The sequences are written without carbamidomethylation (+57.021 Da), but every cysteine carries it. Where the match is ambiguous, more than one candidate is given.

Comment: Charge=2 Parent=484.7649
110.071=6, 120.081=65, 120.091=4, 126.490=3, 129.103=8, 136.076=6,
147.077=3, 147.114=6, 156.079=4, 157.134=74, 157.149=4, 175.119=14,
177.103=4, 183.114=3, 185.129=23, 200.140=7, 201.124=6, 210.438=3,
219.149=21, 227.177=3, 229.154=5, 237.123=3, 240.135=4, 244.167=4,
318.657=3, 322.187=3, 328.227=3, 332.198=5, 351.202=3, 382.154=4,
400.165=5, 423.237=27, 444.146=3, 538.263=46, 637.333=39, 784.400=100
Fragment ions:
- 175.119: y1
- 322.187: y2
- 423.237: y3
- 538.263: y4
- 637.333: y5
- 784.400: y6
- 185.129: b2
- 332.198: b3
- 157.134: a2
- 120.081: immonium F
Candidate peptides:
1) AIFVDTFR	firm, 99%
Chemical formula: C46H69N11O12 | Calculated mass: 967.5127 Da | Backbone bonds with an ion: 6 of 7 | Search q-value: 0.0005 | Measured neutral mass: 967.515 Da | Peptide ends: one end was not made by the enzyme

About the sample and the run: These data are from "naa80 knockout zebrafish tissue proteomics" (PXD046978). Biological source: Danio rerio. The sample: material: gut; genotype: wild type. Protein digestion was performed with trypsin. Acquisition details: instrument Orbitrap Exploris 480, fragmentation HCD.